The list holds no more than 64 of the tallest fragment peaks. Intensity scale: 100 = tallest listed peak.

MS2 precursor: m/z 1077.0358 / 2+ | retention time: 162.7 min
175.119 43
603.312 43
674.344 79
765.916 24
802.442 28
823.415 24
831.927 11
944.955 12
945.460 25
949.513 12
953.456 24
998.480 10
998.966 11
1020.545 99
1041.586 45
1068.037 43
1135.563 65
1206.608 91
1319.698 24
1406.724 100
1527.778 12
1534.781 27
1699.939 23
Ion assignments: y1 175.119, y5 603.312, y6 674.344, y7 802.442, y8 949.513, y9 1020.545, y10 1135.563, y11 1206.608, y12 1319.698, y13 1406.724, y14 1534.781, y15++ 831.927, y17++ 953.456, y15-NH3++ 823.415, y17-NH3++ 944.955, y17-NH3++ M+1 945.460
Candidate peptides: {"VFQDQQSLADAFKAGELER selected as M+1": "70%", "IFDDQQSLADAFKAGELER": "20%"}

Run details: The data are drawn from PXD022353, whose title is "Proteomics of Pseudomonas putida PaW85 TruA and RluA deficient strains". Sample organism: Pseudomonas putida KT2440. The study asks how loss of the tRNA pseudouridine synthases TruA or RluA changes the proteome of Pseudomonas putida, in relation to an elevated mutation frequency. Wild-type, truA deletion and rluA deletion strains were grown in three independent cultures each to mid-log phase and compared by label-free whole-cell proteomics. Cleaved with trypsin. Data acquired on LTQ Orbitrap XL.